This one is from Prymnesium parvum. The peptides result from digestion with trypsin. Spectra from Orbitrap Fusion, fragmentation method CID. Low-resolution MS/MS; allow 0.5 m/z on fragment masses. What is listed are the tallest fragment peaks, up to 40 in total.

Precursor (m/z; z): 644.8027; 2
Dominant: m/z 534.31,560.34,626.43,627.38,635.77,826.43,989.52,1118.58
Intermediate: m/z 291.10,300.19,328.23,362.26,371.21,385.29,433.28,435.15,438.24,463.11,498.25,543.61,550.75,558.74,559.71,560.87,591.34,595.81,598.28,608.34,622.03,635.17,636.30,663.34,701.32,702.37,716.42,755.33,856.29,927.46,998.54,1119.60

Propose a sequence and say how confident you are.
VAEYYETAASGK (99%)

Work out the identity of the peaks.
291.10  y3
300.19  b3
362.26  y4
433.28  y5
463.11  b4
534.31  y6
559.71  y10^2+
598.28  a5
608.34  b5-H2O
626.43  b5
627.38  b5 13C
635.77  parent-H2O^2+
663.34  y7
755.33  b6
826.43  y8
856.29  b7
927.46  b8
989.52  y9
998.54  b9
1118.58  y10
1119.60  y10 13C

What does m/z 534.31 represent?
m/z 534.31 is due to y6, that is, the last 6 residues (TAASGK), charge 1+.

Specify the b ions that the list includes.
b3, b4, b5, b6, b7, b8 and b9.